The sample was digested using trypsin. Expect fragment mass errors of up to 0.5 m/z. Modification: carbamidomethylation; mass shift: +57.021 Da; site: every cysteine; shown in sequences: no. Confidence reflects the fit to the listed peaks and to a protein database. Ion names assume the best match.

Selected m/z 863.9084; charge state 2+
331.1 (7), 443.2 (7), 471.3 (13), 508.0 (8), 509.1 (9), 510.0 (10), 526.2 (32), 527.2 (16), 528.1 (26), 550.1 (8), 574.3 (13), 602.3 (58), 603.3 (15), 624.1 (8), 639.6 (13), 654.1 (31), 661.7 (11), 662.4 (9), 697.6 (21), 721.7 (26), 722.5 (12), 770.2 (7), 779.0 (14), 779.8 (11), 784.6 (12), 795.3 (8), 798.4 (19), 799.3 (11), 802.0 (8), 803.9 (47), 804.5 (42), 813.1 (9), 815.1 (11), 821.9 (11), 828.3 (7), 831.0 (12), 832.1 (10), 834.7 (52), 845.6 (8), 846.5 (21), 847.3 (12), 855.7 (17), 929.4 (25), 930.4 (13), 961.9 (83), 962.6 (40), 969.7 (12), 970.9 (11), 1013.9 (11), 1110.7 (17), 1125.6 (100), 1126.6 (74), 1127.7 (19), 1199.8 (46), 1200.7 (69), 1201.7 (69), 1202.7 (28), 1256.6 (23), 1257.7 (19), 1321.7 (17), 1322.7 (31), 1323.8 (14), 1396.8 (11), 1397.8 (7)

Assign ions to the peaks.
y3 +PSK: 331.1
y8: 929.4
y10 +PV: 1125.6
y11 +M: 1256.6
y12++ +H: 697.6
y13++ +Y: 779.0
y14++ +V: 828.3
b4: 471.3
b5 +M: 602.3
b7 +PV: 798.4
b12: 1396.8
a5: 574.3
b5 13C: 603.3
b7 13C: 799.3
y8 13C: 930.4
y10 13C: 1126.6
y11 13C: 1257.7
b12 13C: 1397.8

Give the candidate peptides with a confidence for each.
AVYHMPVPENEEPSK
Probability: 0.99

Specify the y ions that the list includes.
y3, y8, y10, y11, y12, y13 and y14.

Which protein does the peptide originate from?
ubiquitinyl hydrolase 1 (CHLRE_07g336200v5, A0A2K3DKA3), residues 215 to 229.